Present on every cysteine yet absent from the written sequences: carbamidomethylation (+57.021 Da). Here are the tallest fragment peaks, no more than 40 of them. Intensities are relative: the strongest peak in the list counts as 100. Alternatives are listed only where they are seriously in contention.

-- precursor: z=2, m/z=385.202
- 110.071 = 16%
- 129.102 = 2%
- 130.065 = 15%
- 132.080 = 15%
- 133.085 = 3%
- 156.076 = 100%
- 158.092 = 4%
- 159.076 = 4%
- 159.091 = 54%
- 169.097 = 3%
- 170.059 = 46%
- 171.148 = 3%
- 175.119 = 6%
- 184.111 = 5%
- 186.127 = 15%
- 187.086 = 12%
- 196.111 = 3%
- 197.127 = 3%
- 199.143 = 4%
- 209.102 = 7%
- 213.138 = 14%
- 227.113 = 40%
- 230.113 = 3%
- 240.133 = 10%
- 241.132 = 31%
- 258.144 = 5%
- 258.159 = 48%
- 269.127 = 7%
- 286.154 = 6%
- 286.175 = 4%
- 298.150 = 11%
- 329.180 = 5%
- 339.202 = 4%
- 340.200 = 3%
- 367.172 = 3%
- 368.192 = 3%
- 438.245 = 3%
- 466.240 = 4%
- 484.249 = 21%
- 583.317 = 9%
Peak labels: 156.076 [y1], 227.113 [y2], 298.150 [y3], 484.249 [y5], 583.317 [y6], 286.154 [b2], 209.102 [y2-H2O], 367.172 [y4-H2O], 466.240 [y5-H2O], 258.159 [a2], 159.076 [internal-SA], 171.148 [internal-VV-CO], 199.143 [internal-VV], 230.113 [internal-SAA], 240.133 [internal-VSA-H2O], 258.144 [internal-VSA], 286.175 [internal-VVS], 329.180 [internal-VSAA], 110.071 [imm(H)], 159.091 [imm(W)]
Top hit: WVVSAAH - 99%
Monoisotopic mass: 768.3919 Da
Cleavages seen: 5 of 6
Measured neutral mass: 768.389 Da

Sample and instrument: Taxon: Homo sapiens. Experimental condition: clinical group: histologically normal; time: adult; material: platelets; extract: SDS-PAGE gel protein fractionation; method: gel fractionation, LTQ Orbitrap Elite; fraction: 24. Fragmentation by HCD.